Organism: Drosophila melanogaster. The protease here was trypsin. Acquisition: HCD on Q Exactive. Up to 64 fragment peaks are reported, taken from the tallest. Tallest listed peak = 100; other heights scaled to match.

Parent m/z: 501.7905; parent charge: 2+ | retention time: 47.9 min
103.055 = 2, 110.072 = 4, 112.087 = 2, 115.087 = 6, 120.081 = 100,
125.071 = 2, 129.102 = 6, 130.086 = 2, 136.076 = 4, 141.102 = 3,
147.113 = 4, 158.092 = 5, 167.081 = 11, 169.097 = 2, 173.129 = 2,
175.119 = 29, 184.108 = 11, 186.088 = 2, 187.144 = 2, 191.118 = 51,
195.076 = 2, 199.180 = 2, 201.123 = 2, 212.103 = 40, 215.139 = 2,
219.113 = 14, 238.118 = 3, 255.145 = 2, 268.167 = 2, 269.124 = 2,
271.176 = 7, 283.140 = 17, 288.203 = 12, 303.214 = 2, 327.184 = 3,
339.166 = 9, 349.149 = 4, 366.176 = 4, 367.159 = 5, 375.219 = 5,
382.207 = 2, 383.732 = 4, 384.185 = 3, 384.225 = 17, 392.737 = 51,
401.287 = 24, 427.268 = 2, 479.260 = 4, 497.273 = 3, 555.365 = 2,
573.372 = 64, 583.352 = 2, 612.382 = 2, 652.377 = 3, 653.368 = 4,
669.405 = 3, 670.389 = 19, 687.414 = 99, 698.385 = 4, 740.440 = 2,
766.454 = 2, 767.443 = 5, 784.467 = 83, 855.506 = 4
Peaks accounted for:
175.12 y1+
288.20 y2+
401.29 y3+
573.37 y5+
687.41 y6+
784.47 y7+
392.74 y7++
855.51 y8+
219.11 b2+
158.09 y1-NH3+
271.18 y2-NH3+
555.37 y5-H2O+
669.41 y6-H2O+
670.39 y6-NH3+
766.45 y7-H2O+
767.44 y7-NH3+
383.73 y7-H2O++
384.23 y7-NH3++
191.12 a2+
141.10 int AP-CO
169.10 int AP
184.11 int PN-CO
186.09 int NA
187.14 int TI-CO
212.10 int PN
215.14 int TI
283.14 int APN
384.19 int PNAT
497.27 int PNATI
112.09 imm(R-NH3)
120.08 imm(F)
Candidate peptides:
1. FAPNATILR, 99%
Theoretical neutral mass: 1001.5658 Da; Error: +0.6 ppm; Bonds covered: 7 of 8